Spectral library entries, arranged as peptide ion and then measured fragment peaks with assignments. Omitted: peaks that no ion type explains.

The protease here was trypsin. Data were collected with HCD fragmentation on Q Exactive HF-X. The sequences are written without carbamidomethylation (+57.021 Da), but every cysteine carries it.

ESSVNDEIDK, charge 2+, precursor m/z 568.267
102.057  11 [a1]
129.104  26 [y1-H2O]
130.088  10 [y1-NH3]
147.115  20 [y1]
159.115  29 [SV-CO internal]
186.126  5 [VN-CO internal]
187.110  10 [SV internal]
189.090  17 [a2]
199.074  18 [b2-H2O]
214.121  3 [VN internal]
217.085  10 [b2]
230.081  7 [ND internal]
244.132  3 [y2-H2O]
245.080  3 [DE internal]
262.143  32 [y2]
286.107  14 [b3-H2O]
304.118  3 [b3]
359.124  14 [NDE internal]
375.230  14 [y3]
385.176  7 [b4-H2O]
416.708  5 [y7(2+)]
451.221  4 [y8-H2O(2+)]
458.193  2 [VNDE internal]
472.210  4 [NDEI internal]
486.267  5 [y4-H2O]
499.221  2 [b5-H2O]
504.274  14 [y4]
614.248  2 [b6-H2O]
619.302  31 [y5]
716.321  15 [y6-NH3]
733.346  100 [y6]
815.390  3 [y7-NH3]
832.417  17 [y7]
902.427  3 [y8-NH3]
919.448  28 [y8]
1006.481  7 [y9]
Chance of being right: 0.99

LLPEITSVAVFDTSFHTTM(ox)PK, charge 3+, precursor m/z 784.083
120.082  38 [imm. F]
129.104  16 [y1-H2O]
147.114  13 [y1]
199.183  100 [a2]
227.178  34 [b2]
244.169  38 [y2]
258.149  18 [SVA internal]
340.191  72 [LPE internal]
357.219  16 [SVAV internal]
359.197  23 [TSVA internal]
391.205  11 [y3]
441.239  24 [PEIT internal]
528.274  11 [PEITS internal]
533.262  15 [y9(2+)]
593.304  20 [y5]
664.309  29 [y11(2+)]
708.692  71 [y19(3+)]
713.848  19 [y12(2+)]
730.365  21 [y6]
749.365  40 [y13(2+)]
798.901  19 [y14(2+)]
842.417  30 [y15(2+)]
877.432  16 [y7]
892.942  41 [y16(2+)]
917.483  14 [y17-CH4SO(2+)]
949.482  37 [y17(2+)]
964.466  16 [y8]
1014.001  11 [y18(2+)]
1030.535  10 [y19-CH4SO(2+)]
1062.533  18 [y19(2+)]
1065.517  16 [y9]
1180.544  26 [y10]
1263.616  15 [y11-CH4SO]
1327.617  43 [y11]
1426.683  15 [y12]
1497.720  21 [y13]
Chance of being right: 0.99

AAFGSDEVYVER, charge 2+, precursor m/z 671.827
102.057  3 [imm. E]
115.088  15 [a2]
120.083  100 [imm. F]
136.078  4 [imm. Y]
143.083  12 [b2]
158.094  3 [y1-NH3]
175.121  18 [y1]
276.137  3 [AFG internal]
290.154  4 [b3]
292.133  4 [FGS internal]
304.169  8 [y2]
403.236  11 [y3]
407.159  4 [FGSD internal]
566.303  30 [y4]
591.783  6 [y10-H2O(2+)]
665.370  20 [y5]
794.416  18 [y6]
909.444  17 [y7]
996.474  22 [y8]
1035.491  4 [y9-H2O]
1053.498  55 [y9]
1200.568  12 [y10]
Chance of being right: 0.99

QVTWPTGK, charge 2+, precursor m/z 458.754
101.073  6 [a1]
129.104  26 [y1-H2O]
130.088  8 [y1-NH3]
147.115  17 [y1]
159.079  8 [TG internal]
159.094  42 [imm. W]
171.115  4 [PT-CO internal]
183.115  29 [VT-H2O internal]
186.126  6 [y2-H2O]
187.111  6 [y2-NH3]
199.111  6 [PT internal]
200.142  29 [a2]
201.126  5 [VT internal]
204.137  28 [y2]
210.127  12 [b2-H2O]
211.110  6 [b2-NH3]
228.137  7 [b2]
256.133  3 [PTG internal]
260.143  10 [TW-CO internal]
287.175  3 [y3-H2O]
288.138  13 [TW internal]
305.186  13 [y3]
311.176  7 [b3-H2O]
312.157  7 [b3-NH3]
384.230  15 [y4-H2O]
386.210  4 [y7-NH3(2+)]
402.240  100 [y4]
449.749  44 [precursor-H2O(2+)]
497.256  7 [b4-H2O]
570.312  3 [y5-H2O]
571.300  2 [y5-NH3]
588.322  14 [y5]
689.372  23 [y6]
752.389  2 [b7-H2O]
788.444  3 [y7]
Chance of being right: 0.99